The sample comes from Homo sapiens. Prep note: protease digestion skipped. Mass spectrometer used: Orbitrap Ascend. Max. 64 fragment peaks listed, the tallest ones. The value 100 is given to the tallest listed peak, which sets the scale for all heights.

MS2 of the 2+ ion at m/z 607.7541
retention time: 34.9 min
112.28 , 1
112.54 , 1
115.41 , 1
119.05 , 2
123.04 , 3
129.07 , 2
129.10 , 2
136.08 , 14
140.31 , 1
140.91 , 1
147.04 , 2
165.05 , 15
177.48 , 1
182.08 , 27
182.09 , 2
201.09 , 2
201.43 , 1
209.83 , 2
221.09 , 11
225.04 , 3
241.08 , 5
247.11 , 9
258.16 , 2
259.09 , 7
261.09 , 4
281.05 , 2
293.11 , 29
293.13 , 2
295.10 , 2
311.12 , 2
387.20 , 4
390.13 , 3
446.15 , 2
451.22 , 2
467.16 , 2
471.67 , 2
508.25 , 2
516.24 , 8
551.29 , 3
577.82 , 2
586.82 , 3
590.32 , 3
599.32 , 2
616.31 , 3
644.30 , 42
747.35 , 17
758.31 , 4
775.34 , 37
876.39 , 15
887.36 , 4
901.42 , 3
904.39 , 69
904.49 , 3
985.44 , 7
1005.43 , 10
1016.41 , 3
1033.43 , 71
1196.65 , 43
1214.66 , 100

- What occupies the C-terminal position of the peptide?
  Tyrosine [Y].

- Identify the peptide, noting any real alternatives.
  - RTEEQMEEY, confident, 99%

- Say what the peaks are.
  {"y1": 182.08, "y2": 311.12, "b2": 258.16, "b3": 387.20, "b4": 516.24, "b5": 644.30, "b6": 775.34, "b7": 904.39, "b8": 1033.43, "y2-H2O": 293.11, "b6-NH3": 758.31, "b7-NH3": 887.36, "b8-NH3": 1016.41, "a5": 616.31, "a6": 747.35, "a7": 876.39, "a8": 1005.43, "int(EE-H2O)": 241.08, "int(EE)": 259.09, "int(ME)": 261.09, "int(MEE)": 390.13, "immonium Y": 136.08}